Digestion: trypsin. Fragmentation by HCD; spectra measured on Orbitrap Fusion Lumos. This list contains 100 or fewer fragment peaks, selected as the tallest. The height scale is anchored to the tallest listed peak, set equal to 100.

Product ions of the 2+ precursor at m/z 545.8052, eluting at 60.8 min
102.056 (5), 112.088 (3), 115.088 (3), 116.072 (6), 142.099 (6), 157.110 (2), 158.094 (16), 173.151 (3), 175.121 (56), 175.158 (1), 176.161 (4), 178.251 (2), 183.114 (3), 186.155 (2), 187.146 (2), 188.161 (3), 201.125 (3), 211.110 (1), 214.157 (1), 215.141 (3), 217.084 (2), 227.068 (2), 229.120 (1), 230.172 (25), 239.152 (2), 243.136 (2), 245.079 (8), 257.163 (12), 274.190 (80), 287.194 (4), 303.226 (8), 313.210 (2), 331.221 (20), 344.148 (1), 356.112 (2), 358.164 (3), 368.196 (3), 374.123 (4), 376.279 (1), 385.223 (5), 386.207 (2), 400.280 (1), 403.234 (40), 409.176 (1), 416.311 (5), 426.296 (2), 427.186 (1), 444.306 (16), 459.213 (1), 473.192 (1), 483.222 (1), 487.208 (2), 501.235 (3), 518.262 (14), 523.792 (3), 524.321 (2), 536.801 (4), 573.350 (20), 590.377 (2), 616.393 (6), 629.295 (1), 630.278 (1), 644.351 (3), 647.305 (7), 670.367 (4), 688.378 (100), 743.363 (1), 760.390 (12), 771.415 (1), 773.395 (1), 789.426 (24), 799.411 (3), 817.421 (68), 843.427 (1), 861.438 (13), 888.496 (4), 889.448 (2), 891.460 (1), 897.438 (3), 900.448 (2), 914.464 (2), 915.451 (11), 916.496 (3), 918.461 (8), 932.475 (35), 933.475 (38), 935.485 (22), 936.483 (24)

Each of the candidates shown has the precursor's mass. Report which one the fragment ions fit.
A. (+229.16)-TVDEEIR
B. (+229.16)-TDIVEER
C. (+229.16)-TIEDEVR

C, that is, (+229.16)-TIEDEVR. b and y ions matched: 4 for A, 4 for B and 12 for C.

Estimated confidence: secure
Fragment ions: y1 = 175.12 | y2 = 274.19 | y3 = 403.23 | y4 = 518.26 | y5 = 647.31 | y6 = 760.39 | b1 = 331.22 | b2 = 444.31 | b3 = 573.35 | b4 = 688.38 | b5 = 817.42 | b6 = 916.50 | y1-H2O = 157.11 | y1-NH3 = 158.09 | y2-NH3 = 257.16 | y3-H2O = 385.22 | y3-NH3 = 386.21 | y4-NH3 = 501.24 | y5-H2O = 629.30 | y5-NH3 = 630.28 | y6-NH3 = 743.36 | b2-H2O = 426.30 | b4-H2O = 670.37 | b5-H2O = 799.41 | a1 = 303.23 | a2 = 416.31 | a5 = 789.43 | a6 = 888.50 | precursor-H2O 2+ = 536.80 | int EV-CO = 201.13 | int EV-H2O = 211.11 | int IE-CO = 215.14 | int ED-CO = 217.08 | int ED-H2O = 227.07 | int EV = 229.12 | int IE = 243.14 | int ED = 245.08 | int DEV = 344.15 | int EDE-H2O = 356.11 | int IED = 358.16 | int EDE = 374.12 | int EDEV = 473.19 | int IEDE = 487.21 | Imm-E = 102.06 | Imm-R-NH3 = 112.09 | intact tag = 230.17